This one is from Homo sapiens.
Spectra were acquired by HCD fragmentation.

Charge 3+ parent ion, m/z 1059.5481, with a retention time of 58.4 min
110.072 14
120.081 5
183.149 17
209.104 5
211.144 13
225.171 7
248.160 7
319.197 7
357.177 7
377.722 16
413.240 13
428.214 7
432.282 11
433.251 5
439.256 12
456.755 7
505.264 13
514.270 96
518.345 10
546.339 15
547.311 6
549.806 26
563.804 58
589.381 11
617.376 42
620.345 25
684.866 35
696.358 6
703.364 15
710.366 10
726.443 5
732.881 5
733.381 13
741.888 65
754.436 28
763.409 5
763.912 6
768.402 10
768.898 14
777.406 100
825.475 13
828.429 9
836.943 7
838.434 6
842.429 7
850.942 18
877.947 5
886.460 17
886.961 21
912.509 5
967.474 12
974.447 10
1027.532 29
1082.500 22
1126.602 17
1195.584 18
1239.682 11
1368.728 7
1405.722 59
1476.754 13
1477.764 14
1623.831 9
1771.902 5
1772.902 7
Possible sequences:
1. (carb)-LIYLAHASDVLENAFAPLLDEQYDLATK: 99%
Molecular formula: C145H222N34O46 | Precursor error: +4.6 ppm | Intensity explained: 91% | Protein: Golgi phosphoprotein 3 (GOLPH3, Q9H4A6) | Protein positions: 239-266 | Neutral mass: 3175.622 Da | Order taken from the database: L1-Y3, P17-L18, T27-K28
What each peak is:
  110.072 immonium H
  120.081 immonium F
  183.149 internal PL-CO
  209.104 internal AH
  211.144 internal PL
  248.160 y2
  319.197 y3
  357.177 internal LEN
  377.722 b6++
  413.240 b7++
  428.214 internal LENA
  432.282 y4
  433.251 b3
  439.256 internal PLLD
  456.755 b8++
  505.264 b9-H2O++
  514.270 b9++
  546.339 b4
  547.311 y5
  563.804 b10++
  617.376 b5
  620.345 b11++
  684.866 b12++
  696.358 internal PLLDEQ
  703.364 y12++
  710.366 y6
  732.881 b13-H2O++
  733.381 b13-NH3++
  741.888 b13++
  754.436 b6
  768.402 b14-H2O++
  768.898 b14-NH3++
  777.406 b14++
  825.475 b7
  838.434 y7
  842.429 b15-NH3++
  850.942 b15++
  877.947 b16-NH3++
  886.460 b16++
  886.961 b16++ iso1
  912.509 b8
  967.474 y8
  1027.532 b9
  1082.500 y9
  1126.602 b10
  1195.584 y10
  1239.682 b11
  1368.728 b12
  1405.722 y12
  1476.754 y13
  1477.764 y13 iso1
  1623.831 y14
  1771.902 b16
  1772.902 b16 iso1